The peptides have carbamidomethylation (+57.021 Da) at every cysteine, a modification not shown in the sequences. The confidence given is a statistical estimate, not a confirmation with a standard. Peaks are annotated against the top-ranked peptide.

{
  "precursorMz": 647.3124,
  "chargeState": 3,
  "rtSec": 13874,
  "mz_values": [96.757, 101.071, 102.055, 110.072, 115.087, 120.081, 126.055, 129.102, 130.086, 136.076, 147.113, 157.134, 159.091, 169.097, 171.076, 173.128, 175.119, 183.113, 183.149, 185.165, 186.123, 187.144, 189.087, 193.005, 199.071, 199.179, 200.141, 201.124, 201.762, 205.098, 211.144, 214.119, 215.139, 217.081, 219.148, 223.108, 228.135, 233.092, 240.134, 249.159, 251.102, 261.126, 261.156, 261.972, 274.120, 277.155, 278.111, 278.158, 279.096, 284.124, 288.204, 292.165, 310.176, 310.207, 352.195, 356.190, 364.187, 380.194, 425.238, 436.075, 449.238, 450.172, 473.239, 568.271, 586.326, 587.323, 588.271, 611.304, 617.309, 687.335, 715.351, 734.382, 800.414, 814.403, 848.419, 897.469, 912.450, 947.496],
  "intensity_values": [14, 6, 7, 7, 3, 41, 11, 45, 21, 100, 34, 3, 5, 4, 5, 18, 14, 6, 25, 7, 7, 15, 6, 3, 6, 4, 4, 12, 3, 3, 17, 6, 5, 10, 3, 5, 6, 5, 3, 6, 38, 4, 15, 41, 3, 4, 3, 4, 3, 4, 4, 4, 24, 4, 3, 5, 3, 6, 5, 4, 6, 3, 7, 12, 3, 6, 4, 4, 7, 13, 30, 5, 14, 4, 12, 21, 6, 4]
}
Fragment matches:
- 147.113: y1 +K
- 261.156: y2 +N
- 568.271: y5 +GSY
- 715.351: y6 +F
- 814.403: y7 +V
- 279.096: b2 +DY
- 129.102: y1-H2O
- 130.086: y1-NH3
- 251.102: a2
- 240.134: internal APA
- 380.194: internal PPNA
- 120.081: F immonium
- 136.076: Y immonium
Proposed peptide: DYPPNAPASVNVFGSYNK
Reliability: highly likely, 90%
Formula: C88H126N22O28 | Cleavages seen: 6 of 17 | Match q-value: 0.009 | Neutral mass: 1938.915 Da | Order not fixed by the main ion series: D1-Y2, P3-N11, G14-Y16
Probably mixed in: LNTYHTVTLPLVDYYK (3+), giving b2 228.135, y2 310.176, y3 473.239, y5 687.335, y6 800.414, y7 897.469

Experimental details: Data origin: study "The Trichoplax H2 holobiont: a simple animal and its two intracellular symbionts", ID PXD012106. Sample: Trichoplax sp. H2. The sample: material: whole animals. The peptides come from proteins digested with trypsin. Instrument used: Q Exactive. Fragmentation used: HCD.